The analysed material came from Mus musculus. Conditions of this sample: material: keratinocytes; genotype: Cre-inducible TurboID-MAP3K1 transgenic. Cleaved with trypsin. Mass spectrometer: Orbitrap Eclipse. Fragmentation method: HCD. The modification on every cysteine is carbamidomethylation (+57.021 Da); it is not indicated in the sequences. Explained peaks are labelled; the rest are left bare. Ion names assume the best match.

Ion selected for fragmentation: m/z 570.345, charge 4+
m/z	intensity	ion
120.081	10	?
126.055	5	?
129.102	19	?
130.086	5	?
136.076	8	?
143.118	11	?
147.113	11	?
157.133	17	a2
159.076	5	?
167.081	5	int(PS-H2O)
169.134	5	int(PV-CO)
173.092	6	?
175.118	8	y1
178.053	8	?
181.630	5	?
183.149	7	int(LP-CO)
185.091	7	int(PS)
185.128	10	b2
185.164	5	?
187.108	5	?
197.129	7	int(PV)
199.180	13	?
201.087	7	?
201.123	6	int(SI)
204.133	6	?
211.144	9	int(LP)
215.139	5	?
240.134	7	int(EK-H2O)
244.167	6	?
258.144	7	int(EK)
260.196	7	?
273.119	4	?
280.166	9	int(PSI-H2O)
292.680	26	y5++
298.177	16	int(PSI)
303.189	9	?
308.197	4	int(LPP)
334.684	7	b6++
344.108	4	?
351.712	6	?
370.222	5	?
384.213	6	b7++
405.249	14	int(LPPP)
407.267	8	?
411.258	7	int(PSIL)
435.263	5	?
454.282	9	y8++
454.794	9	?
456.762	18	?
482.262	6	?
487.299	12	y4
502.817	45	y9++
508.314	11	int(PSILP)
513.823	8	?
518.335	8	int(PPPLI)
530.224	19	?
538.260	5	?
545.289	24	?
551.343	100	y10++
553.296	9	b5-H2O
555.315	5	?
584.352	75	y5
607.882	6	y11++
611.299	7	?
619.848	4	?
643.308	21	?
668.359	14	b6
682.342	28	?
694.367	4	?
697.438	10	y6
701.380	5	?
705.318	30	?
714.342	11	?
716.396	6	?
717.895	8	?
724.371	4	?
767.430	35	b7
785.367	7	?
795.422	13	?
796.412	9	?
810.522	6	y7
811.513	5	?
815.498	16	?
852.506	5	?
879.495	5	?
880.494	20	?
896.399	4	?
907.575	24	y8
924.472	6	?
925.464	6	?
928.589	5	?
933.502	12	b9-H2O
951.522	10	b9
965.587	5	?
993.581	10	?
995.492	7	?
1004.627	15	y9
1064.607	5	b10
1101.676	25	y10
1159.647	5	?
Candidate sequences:
1. ALEKEPVPSILPPPLIPPSKR, 99%
PTMs: none
Share of listed intensity explained: 53%
Cleavages seen: 13 of 20
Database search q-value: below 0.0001
Protein: Epidermal growth factor receptor substrate 15-like 1 (Eps15l1, Q60902)
Protein positions: 194-214
Species: Mus musculus
Precursor neutral mass: 2277.351 Da
Order not fixed by the main ion series: A1-L2, E3-P6, P8-S9, P18-K20